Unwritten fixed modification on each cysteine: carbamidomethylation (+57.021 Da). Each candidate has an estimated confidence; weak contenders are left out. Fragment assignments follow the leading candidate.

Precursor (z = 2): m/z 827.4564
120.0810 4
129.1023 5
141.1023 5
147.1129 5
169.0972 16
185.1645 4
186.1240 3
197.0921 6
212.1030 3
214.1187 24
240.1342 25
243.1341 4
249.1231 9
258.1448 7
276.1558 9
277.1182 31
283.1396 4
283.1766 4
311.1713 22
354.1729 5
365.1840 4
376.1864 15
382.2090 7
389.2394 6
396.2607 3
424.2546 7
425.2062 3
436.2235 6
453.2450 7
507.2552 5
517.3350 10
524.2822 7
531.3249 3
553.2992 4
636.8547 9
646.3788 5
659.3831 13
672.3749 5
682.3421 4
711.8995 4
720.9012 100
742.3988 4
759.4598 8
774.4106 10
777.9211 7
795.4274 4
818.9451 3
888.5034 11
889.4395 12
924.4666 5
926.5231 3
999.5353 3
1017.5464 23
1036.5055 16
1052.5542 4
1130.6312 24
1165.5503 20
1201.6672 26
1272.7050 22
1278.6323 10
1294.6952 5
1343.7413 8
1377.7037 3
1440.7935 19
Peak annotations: 147.1129 -> y1; 276.1558 -> y2; 389.2394 -> y3; 517.3350 -> y4; 646.3788 -> y5; 759.4598 -> y6; 888.5034 -> y7; 1017.5464 -> y8; 1130.6312 -> y9; 1201.6672 -> y10; 1272.7050 -> y11; 636.8547 -> y11²⁺; 1343.7413 -> y12; 672.3749 -> y12²⁺; 1440.7935 -> y13; 720.9012 -> y13²⁺; 777.9211 -> y14²⁺; 214.1187 -> b2; 311.1713 -> b3; 382.2090 -> b4; 453.2450 -> b5; 524.2822 -> b6; 129.1023 -> y1-H2O; 258.1448 -> y2-H2O; 999.5353 -> y8-H2O; 711.8995 -> y13-H2O²⁺; 197.0921 -> b2-NH3; 365.1840 -> b4-NH3; 436.2235 -> b5-NH3; 507.2552 -> b6-NH3; 186.1240 -> a2; 283.1766 -> a3; 818.9451 -> precursor-NH3²⁺; 141.1023 -> PA-CO internal; 169.0972 -> PA internal; 212.1030 -> NP internal; 240.1342 -> PAA internal; 243.1341 -> LE internal; 283.1396 -> NPA internal; 424.2546 -> PAAAL internal; 553.2992 -> PAAALE internal
Proposed sequence: VNPAAALEELEKIEK
Posterior probability: 0.99
PTMs: none
Chemical formula: C73H124N18O25
Precursor error: -0.2 ppm
Explained intensity: 72%
Backbone bonds with an ion: 14 of 14
Stretches of unproven order: none
Probable co-eluting peptide: FEVIEFDDGAGSVLR/2 at m/z 827.41, with 277.1182 -> b2; 376.1864 -> b3; 531.3249 -> y5; 659.3831 -> y7; 774.4106 -> y8; 889.4395 -> y9; 1036.5055 -> y10; 1165.5503 -> y11; 1278.6323 -> y12; 1377.7037 -> y13

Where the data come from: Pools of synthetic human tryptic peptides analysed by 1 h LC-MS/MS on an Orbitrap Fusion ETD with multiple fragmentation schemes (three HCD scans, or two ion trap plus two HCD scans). Sample details: run type: standard. The fragments were produced by HCD. Origin: chemical peptide synthesis.